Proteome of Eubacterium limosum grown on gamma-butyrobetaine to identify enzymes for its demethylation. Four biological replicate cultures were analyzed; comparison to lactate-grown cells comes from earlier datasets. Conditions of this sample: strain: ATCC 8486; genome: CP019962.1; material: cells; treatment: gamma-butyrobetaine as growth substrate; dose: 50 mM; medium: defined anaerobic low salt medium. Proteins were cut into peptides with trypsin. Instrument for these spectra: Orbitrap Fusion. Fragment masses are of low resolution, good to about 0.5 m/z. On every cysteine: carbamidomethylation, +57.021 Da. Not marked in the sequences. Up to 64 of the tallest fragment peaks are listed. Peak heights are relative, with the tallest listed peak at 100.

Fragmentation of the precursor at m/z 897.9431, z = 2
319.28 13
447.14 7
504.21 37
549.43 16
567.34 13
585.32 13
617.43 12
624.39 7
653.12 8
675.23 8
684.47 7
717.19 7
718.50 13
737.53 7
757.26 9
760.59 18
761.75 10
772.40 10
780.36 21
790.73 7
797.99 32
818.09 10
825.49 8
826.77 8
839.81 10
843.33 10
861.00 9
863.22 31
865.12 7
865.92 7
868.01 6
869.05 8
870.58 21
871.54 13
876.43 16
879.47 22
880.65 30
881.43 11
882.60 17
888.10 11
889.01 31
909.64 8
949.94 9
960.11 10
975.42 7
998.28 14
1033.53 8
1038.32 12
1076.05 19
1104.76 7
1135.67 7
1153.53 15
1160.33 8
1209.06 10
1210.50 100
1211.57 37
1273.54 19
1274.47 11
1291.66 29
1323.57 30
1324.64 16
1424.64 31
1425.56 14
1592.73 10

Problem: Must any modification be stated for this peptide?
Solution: No.

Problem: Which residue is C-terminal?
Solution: Lysine (K)

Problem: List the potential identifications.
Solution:
#1 TVGLTIGDEEYIGQDGK | 99%

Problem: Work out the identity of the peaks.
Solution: {"y3": 319.28, "y4": 447.14, "y5": 504.21, "b6-H2O": 567.34, "b6": 585.32, "y6": 617.43, "b7-H2O": 624.39, "b8": 757.26, "y7": 780.36, "y15²⁺": 797.99, "precursor-H2O²⁺": 889.01, "y9": 1038.32, "y10": 1153.53, "y11": 1210.50, "y11 M+1": 1211.57, "b12-H2O": 1273.54, "b12-H2O M+1": 1274.47, "b12": 1291.66, "y12": 1323.57, "y12 M+1": 1324.64, "y13": 1424.64, "y13 M+1": 1425.56}

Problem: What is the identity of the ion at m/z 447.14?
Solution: The peak at m/z 447.14 is assigned to y4, which represents the last 4 residues (QDGK), charge 1+.